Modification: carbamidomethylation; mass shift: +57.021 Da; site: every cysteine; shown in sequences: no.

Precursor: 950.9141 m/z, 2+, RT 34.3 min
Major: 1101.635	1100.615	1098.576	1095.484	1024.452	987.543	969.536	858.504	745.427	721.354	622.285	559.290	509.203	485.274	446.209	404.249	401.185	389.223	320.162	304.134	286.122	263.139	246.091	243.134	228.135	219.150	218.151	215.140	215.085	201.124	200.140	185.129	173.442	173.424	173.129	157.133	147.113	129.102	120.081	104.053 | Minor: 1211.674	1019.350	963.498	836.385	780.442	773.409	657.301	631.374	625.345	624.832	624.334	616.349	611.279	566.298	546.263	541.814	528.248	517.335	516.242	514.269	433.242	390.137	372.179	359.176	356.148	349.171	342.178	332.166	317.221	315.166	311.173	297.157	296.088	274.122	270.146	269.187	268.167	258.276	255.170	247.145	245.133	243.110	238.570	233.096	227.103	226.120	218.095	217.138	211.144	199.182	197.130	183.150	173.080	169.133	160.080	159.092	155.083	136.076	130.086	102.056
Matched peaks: 147.113 is y1, 349.171 is y3, 509.203 is y4, 622.285 is y5, 721.354 is y6, 836.385 is y7, 1024.452 is y9, 1095.484 is y10, 233.096 is b2, 304.134 is b3, 546.263 is b5, 129.102 is y1-H2O, 130.086 is y1-NH3, 215.085 is b2-H2O, 286.122 is b3-H2O, 528.248 is b5-H2O, 657.301 is b6-H2O, 372.179 is internal IEE, 390.137 is internal EEM, 102.056 is imm E, 104.053 is imm M
Matches:
1. MTAIEEMAGMDVLCSDK (prob. 0.99)
Formula: C76H129N19O29S4
Share of listed intensity explained: 28%
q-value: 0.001
Measured neutral mass: 1899.814 Da
Order not shown by the fragments: M1-T2, I4-E5, E6-M7, G9-M10, S15-D16

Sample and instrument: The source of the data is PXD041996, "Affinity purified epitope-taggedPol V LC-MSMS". In terms of species, the sample is from Arabidopsis thaliana. Experimental condition: strain: T87 cell line; material: cultured cells; genotype: stably expressing 3xFLAG-10xHis-NRPE1 and GFP; extract: anti-FLAG affinity purified Pol V complex; medium: JPL3 medium. Cleaved with trypsin. Spectra were recorded on Q Exactive using HCD fragmentation.